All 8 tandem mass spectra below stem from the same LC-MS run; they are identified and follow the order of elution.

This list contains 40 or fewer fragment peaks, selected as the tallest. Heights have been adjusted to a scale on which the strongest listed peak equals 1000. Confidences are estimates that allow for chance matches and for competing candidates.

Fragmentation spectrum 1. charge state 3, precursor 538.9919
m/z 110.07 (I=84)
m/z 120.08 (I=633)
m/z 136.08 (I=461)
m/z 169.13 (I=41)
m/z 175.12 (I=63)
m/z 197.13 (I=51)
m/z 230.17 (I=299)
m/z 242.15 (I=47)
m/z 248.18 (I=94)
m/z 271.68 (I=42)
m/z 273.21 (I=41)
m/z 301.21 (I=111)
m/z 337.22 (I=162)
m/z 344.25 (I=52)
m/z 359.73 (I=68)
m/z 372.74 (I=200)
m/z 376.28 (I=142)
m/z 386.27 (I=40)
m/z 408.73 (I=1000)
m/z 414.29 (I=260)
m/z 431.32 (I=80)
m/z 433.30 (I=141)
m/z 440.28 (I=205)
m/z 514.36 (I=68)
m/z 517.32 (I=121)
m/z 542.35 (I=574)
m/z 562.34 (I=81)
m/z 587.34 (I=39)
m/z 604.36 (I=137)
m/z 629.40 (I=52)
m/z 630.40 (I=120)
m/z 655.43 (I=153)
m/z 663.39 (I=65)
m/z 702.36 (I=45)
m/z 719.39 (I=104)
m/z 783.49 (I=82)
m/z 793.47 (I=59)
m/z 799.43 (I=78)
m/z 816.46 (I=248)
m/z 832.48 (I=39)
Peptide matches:
1. [TMT6plex]-ALQLQLDGNGK[TMT6plex] (0.99)
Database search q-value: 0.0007 | Order not shown by the fragments: G8-N9
Explained peaks:
* 542.35 = b3
* 230.17 = cleaved tag
* 414.29 = b2
* 655.43 = b4
* 376.28 = y1
* 433.30 = y2
* 604.36 = y4
* 301.21 = b1
* 719.39 = y5
* 783.49 = b5
* 514.36 = a3
* 702.36 = y5-NH3
* 273.21 = a1
* 587.34 = y4-NH3
* 832.48 = y6

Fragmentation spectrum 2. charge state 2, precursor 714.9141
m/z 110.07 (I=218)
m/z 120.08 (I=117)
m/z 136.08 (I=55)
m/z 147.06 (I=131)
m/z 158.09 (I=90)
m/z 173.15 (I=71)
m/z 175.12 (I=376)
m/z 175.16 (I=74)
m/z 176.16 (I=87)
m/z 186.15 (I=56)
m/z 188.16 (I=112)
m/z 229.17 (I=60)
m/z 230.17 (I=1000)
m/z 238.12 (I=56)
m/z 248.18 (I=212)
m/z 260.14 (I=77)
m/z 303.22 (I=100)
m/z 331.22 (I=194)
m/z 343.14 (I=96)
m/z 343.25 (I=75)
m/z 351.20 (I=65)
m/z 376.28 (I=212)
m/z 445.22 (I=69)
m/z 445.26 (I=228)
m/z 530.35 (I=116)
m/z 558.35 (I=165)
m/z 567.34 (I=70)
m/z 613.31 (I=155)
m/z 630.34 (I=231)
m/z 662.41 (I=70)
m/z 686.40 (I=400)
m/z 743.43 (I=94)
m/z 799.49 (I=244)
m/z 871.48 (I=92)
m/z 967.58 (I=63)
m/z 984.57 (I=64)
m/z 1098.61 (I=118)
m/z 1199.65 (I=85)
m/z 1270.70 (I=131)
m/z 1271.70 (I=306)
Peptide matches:
1. [+229.1629]-TNIQLPAC[+71.0371]LR (0.90)
Explained peaks:
* 230.17 = cleaved tag
* 686.40 = b4
* 175.12 = y1
* 799.49 = b5
* 630.34 = y5
* 445.26 = b2
* 331.22 = b1
* 558.35 = b3
* 613.31 = y5-NH3
* 1098.61 = y9
* 530.35 = a3
* 303.22 = a1
* 343.14 = int PAC[+71.0371]
* 743.43 = y6
* 871.48 = y7
* 158.09 = y1-NH3
* 445.22 = y3-NH3
* 984.57 = y8
* 967.58 = b7

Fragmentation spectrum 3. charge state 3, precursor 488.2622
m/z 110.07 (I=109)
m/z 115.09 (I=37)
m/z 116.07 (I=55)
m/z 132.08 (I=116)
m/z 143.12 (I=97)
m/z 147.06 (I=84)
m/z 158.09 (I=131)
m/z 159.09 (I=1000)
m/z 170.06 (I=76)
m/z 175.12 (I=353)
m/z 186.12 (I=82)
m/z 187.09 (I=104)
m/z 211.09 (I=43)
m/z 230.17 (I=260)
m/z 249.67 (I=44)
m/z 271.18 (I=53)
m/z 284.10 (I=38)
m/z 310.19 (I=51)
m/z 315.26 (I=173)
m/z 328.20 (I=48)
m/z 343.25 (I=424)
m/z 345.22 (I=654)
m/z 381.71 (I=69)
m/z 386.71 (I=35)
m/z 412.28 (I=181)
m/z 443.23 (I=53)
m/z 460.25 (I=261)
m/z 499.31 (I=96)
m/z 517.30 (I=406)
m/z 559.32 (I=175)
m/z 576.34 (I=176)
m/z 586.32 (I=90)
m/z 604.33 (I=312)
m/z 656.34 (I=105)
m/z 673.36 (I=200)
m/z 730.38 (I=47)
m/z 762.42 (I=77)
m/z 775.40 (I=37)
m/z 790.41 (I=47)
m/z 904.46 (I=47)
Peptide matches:
1. [+229.1629]-IC[+71.0371]SWNVDGLR (0.90)
Explained peaks:
* 159.09 = W immonium
* 345.22 = y3
* 343.25 = b1
* 517.30 = b2
* 175.12 = y1
* 604.33 = b3
* 460.25 = y4
* 230.17 = cleaved tag
* 673.36 = y6
* 576.34 = a3
* 559.32 = y5
* 315.26 = a1
* 158.09 = y1-NH3
* 656.34 = y6-NH3
* 586.32 = b3-H2O
* 762.42 = a4
* 443.23 = y4-NH3
* 271.18 = y2-NH3
* 328.20 = y3-NH3
* 790.41 = b4
* 904.46 = b5

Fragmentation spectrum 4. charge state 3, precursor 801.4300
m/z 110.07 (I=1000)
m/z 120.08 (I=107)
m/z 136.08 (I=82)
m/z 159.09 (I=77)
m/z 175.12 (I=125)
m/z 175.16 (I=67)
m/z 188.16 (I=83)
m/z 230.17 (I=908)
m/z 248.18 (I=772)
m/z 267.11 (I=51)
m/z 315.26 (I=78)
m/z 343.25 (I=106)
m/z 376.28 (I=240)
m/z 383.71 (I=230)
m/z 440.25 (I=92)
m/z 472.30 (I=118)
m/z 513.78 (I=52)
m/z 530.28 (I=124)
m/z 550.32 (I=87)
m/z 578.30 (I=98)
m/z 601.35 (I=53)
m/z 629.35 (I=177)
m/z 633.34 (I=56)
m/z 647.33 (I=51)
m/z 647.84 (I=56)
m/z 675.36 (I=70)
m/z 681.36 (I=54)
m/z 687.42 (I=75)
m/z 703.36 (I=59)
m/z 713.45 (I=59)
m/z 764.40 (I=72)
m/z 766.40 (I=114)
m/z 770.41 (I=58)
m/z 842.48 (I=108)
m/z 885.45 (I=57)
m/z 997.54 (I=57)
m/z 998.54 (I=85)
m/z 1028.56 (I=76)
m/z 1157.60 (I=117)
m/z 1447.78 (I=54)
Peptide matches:
1. [+229.1629]-DGQVHLFEHILNGYC[+71.0371]K[+229.1629] (0.90)
Explained peaks:
* 110.07 = H immonium
* 230.17 = cleaved tag
* 376.28 = y1
* 383.71 = b5²⁺
* 629.35 = b4
* 530.28 = b3
* 766.40 = b5
* 120.08 = F immonium
* 578.30 = b8²⁺
* 440.25 = b6²⁺
* 550.32 = y2
* 136.08 = Y immonium
* 770.41 = y4
* 997.54 = y6
* 601.35 = a4
* 513.78 = b7²⁺
* 267.11 = int EH

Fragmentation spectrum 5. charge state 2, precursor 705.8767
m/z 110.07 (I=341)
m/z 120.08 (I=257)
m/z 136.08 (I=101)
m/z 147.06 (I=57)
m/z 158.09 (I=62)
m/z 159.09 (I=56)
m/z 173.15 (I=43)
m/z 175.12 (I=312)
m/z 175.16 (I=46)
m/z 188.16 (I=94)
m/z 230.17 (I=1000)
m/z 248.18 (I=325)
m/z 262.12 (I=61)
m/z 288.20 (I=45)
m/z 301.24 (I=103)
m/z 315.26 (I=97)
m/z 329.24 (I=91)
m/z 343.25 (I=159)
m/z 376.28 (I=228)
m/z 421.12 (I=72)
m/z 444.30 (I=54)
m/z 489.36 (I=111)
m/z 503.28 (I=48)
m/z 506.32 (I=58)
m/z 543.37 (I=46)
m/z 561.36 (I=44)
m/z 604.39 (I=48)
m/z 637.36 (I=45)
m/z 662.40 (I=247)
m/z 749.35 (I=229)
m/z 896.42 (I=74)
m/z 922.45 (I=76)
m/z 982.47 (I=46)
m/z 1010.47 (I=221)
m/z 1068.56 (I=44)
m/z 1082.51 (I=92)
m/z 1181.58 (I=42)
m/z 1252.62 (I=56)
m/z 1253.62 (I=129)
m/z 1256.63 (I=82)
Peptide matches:
1. [+229.1629]-VC[+71.0371]MDFNIIR (0.90)
Explained peaks:
* 230.17 = cleaved tag
* 175.12 = y1
* 120.08 = F immonium
* 662.40 = y5
* 749.35 = b4
* 1010.47 = b6
* 301.24 = a1
* 1082.51 = y8
* 329.24 = b1
* 896.42 = b5
* 421.12 = int C[+71.0371]MD
* 158.09 = y1-NH3
* 503.28 = b2
* 982.47 = a6
* 288.20 = y2

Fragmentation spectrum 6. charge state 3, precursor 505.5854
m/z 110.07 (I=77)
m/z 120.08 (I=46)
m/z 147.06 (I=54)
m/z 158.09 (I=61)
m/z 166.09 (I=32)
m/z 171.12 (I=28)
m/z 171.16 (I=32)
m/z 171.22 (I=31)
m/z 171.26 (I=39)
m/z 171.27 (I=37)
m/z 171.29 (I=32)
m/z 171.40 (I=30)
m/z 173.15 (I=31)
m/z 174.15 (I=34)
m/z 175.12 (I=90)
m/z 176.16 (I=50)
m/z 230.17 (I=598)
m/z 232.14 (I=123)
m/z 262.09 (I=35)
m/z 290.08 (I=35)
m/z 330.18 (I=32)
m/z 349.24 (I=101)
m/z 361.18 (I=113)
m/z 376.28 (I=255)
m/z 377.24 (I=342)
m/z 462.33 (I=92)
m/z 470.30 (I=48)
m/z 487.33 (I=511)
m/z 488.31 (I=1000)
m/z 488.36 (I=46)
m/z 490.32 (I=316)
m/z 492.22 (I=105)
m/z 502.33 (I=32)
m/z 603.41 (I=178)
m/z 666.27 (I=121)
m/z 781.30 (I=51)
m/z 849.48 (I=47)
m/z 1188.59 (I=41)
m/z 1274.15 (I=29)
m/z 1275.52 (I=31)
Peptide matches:
1. [+229.1629]-FILMDC[+71.0371]MEGR (0.90)
Explained peaks:
* 230.17 = cleaved tag
* 377.24 = b1
* 490.32 = b2
* 603.41 = b3
* 232.14 = y2
* 666.27 = y5
* 361.18 = y3
* 492.22 = y4
* 349.24 = a1
* 462.33 = a2
* 175.12 = y1
* 158.09 = y1-NH3
* 781.30 = y6
* 849.48 = b5
* 120.08 = F immonium

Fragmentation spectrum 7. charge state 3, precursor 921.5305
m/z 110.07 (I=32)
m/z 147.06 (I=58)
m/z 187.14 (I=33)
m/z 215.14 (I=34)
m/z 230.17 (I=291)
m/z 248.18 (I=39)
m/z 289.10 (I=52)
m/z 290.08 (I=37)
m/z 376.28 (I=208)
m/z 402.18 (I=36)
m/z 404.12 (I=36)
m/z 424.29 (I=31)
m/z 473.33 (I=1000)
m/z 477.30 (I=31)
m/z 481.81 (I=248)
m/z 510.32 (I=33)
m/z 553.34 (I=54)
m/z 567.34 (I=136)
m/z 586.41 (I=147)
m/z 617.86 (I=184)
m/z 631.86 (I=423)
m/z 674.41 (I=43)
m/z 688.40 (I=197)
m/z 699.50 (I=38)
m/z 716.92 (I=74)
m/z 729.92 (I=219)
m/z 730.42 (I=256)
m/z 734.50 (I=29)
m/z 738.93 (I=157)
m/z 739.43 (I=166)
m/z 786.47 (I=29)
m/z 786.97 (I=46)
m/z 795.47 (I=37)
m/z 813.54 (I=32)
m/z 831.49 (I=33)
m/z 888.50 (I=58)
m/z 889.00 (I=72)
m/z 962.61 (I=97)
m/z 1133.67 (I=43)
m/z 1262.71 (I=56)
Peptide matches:
1. [+229.1629]-K[+229.1629]FLDGNELTLADC[+71.0371]NLLPK[+229.1629] (0.90)
Explained peaks:
* 473.33 = y2
* 631.86 = b7²⁺
* 230.17 = cleaved tag
* 730.42 = b9-H2O²⁺ isotope
* 481.81 = b4²⁺
* 729.92 = b9-H2O²⁺
* 376.28 = y1
* 688.40 = b8²⁺
* 739.43 = b9²⁺ isotope
* 738.93 = b9²⁺
* 586.41 = y3
* 567.34 = b6²⁺
* 962.61 = b4
* 889.00 = b12²⁺ isotope
* 888.50 = b12²⁺
* 1262.71 = b7
* 289.10 = int C[+71.0371]N
* 786.97 = b10-H2O²⁺ isotope
* 1133.67 = b6
* 699.50 = y4
* 290.08 = int DC[+71.0371]
* 795.47 = b10²⁺
* 402.18 = int C[+71.0371]NL
* 404.12 = int DC[+71.0371]N
* 215.14 = int LT
* 187.14 = int LT-CO
* 510.32 = b5²⁺
* 813.54 = y5
* 424.29 = b3²⁺
* 786.47 = b10-H2O²⁺
* 734.50 = b2

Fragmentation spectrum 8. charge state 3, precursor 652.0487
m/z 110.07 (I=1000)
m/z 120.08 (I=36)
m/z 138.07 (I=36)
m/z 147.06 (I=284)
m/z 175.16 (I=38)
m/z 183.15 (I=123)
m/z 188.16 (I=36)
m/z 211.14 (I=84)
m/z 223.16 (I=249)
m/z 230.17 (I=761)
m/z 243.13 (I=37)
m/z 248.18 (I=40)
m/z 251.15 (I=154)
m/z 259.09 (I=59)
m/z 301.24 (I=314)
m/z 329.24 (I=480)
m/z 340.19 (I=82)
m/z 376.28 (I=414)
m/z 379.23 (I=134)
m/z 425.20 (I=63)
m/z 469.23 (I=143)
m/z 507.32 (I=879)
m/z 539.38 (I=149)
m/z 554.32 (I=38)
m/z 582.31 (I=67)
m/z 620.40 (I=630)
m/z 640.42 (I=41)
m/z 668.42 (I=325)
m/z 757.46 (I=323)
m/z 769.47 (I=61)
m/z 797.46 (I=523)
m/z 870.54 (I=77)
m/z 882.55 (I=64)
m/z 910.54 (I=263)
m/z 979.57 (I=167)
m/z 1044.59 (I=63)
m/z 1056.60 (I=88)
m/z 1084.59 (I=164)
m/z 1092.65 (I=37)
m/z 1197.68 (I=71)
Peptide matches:
1. [+229.1629]-VPLEELC[+71.0371]LHIMK[+229.1629] (0.90)
Explained peaks:
* 110.07 = H immonium
* 507.32 = y2
* 230.17 = cleaved tag
* 620.40 = y3
* 797.46 = b5
* 329.24 = b1
* 376.28 = y1
* 668.42 = b4
* 757.46 = y4
* 301.24 = a1
* 910.54 = b6
* 223.16 = int LH-CO
* 1084.59 = b7
* 251.15 = int LH
* 539.38 = b3
* 469.23 = int PLEE
* 379.23 = y4²⁺
* 183.15 = int PL-CO
* 1056.60 = a7
* 211.14 = int PL
* 340.19 = int PLE
* 870.54 = y5
* 1197.68 = b8
* 582.31 = int PLEEL
* 882.55 = a6
* 1044.59 = y6
* 425.20 = int C[+71.0371]LH
* 769.47 = a5
* 259.09 = int EE
* 640.42 = a4
* 243.13 = int LE

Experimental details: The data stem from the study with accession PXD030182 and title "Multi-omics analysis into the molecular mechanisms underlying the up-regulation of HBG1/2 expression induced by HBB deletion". The sample derives from Homo sapiens. FASP trypsin digestion, 6-plex TMT labelling, HPLC peptide fractionation, TiO2 phosphopeptide enrichment; nano-LC (EASY-nLC 1000) C18 gradient with formic acid/acetonitrile, Orbitrap Exploris 480, DDA top-15 HCD. The sample: strain: HUDEP2; material: cells; mixed conditions: wild type and HBB knockout. The protein sample was treated with trypsin for digestion. Fragment ions were generated by HCD.